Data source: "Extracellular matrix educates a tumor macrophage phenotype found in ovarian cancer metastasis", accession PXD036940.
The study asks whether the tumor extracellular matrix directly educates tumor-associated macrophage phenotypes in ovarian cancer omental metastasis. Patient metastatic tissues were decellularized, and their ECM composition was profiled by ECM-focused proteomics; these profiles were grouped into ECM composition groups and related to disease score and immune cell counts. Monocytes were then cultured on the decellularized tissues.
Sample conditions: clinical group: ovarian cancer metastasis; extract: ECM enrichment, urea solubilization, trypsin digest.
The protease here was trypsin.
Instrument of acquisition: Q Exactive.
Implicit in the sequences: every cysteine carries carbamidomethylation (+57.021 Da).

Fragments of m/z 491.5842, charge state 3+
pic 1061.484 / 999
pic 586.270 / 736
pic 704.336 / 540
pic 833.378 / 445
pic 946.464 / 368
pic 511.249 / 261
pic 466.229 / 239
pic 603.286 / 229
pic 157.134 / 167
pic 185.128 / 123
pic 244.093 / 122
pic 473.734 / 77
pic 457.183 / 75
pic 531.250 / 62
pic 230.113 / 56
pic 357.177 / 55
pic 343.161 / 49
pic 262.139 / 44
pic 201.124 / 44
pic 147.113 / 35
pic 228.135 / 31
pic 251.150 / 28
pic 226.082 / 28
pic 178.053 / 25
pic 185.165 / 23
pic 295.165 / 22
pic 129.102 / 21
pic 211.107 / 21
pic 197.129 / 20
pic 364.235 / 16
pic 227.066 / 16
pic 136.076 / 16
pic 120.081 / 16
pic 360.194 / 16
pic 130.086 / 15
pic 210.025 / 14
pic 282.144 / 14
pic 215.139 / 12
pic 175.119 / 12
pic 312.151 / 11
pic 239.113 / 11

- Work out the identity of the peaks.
  immonium F at 120.081 | y1-H2O at 129.102 | y1-NH3 at 130.086 | y1 at 147.113 | a2 at 157.134 | b2 at 185.128 | internal VQ at 228.135 | internal TH at 239.113 | internal QD at 244.093 | y2 at 262.139 | internal VQD at 343.161 | internal QDL at 357.177 | internal HGFD at 457.183 | y4 at 466.229 | y8(2+) at 473.734 | y9(2+) at 531.250 | y5 at 603.286 | y6 at 704.336 | y7 at 833.378 | y8 at 946.464 | y9 at 1061.484

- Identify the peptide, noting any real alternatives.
  1) ALVQDLETHGFDK (confident)

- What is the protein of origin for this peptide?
  Coiled-coil domain-containing protein 90B, mitochondrial (CCDC90B, Q9GZT6), residues 65 to 77.

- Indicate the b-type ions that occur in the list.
  b2.

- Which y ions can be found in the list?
  y1, y2, y4, y5, y6, y7, y8 and y9.